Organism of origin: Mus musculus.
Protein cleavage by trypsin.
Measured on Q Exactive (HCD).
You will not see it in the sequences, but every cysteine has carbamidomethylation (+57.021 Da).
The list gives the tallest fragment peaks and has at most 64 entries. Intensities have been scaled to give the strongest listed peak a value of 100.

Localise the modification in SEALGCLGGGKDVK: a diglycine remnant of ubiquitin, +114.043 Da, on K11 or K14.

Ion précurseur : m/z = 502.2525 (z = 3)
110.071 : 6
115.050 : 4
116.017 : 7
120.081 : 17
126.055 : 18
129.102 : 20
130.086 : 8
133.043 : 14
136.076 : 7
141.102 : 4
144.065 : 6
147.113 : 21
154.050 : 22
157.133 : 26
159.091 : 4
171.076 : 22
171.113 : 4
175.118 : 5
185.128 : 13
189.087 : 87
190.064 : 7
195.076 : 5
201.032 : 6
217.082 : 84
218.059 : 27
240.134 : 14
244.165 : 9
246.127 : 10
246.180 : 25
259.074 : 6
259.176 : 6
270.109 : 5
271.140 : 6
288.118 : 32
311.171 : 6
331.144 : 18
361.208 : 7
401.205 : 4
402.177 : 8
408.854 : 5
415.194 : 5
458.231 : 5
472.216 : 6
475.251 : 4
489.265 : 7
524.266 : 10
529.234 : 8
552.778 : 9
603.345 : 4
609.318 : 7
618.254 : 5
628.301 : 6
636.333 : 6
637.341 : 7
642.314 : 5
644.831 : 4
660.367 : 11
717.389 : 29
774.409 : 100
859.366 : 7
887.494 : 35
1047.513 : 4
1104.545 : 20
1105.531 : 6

Modification site K11, peptide SEALGCLGGGK[+114.0429]DVK. Take y1 at 147.113, y2 at 246.180 and y3 at 361.208: this evidence fits K11 and not K14.

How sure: near certain, 99%
Annotation: int(GG) 115.050, y1-H2O 129.102, y1-NH3 130.086, immonium C(cam) 133.043, y1 147.113, int(AL-CO) 157.133, int(LG) 171.113, int(AL) 185.128, a2 189.087, int(GC-CO) 190.064, b2 217.082, int(GC) 218.059, y2 246.180, b3-H2O 270.109, b3 288.118, int(LGC) 331.144, y3 361.208, b4 401.205, int(ALGC) 402.177, int(GK[+114.0429]D) 415.194, int(GGK[+114.0429]D) 472.216, y9++ 524.266, y10++ 552.778, y4 603.345, y11++ 609.318, b6 618.254, y12++ 644.831, y5 660.367, y6 717.389, y7 774.409, y8 887.494, y10 1104.545